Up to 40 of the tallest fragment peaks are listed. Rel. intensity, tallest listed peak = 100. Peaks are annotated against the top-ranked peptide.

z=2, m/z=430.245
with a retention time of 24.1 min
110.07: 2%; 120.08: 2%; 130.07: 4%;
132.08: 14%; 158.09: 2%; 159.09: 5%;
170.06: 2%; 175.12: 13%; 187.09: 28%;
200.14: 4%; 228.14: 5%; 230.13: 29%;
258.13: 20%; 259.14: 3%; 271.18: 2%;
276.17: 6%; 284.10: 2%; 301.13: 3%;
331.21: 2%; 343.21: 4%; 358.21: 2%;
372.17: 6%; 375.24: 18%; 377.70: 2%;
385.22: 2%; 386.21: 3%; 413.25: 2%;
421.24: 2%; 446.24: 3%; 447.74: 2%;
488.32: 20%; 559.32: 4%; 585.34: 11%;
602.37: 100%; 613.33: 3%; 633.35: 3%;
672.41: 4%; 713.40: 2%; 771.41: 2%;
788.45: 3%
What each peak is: y1 +R = 175.12, y2 +T = 276.17, y3 +V = 375.24, y4 +I = 488.32, y5 +N = 602.37, y6 +W = 788.45, b2 +AW = 258.13, b3 +N = 372.17, y1-NH3 = 158.09, y2-NH3 = 259.14, y3-NH3 = 358.21, y5-NH3 = 585.34, y6-NH3 = 771.41, y6-NH3 2+ = 386.21, a2 = 230.13, p-H2O 2+ = 421.24, int. NI-CO = 200.14, int. NI = 228.14, W immonium = 159.09
Match: AWNIVTR (0.99)
Molecular formula: C39H62N12O10 | Theoretical neutral mass: 858.4712 Da | Bond coverage: 6 of 6 | Source protein: Alpha-1,4 glucan phosphorylase (C3Y92_18205, A0A4P6HP61) | Position in protein: 350-356 | Measured neutral mass: 858.475 Da

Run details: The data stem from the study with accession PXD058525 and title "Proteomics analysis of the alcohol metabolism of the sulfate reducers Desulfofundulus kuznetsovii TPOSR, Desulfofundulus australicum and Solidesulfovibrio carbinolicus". Sample conditions: material: cells; genotype: wild type; treatment: electron donor: methanol; dose: 20 mM; medium: sulfate basal medium with cobalt and vitamin B12; time: mid-exponential phase. Proteins were subjected to digestion with trypsin. Instrument and fragmentation method: Orbitrap Exploris 480, HCD.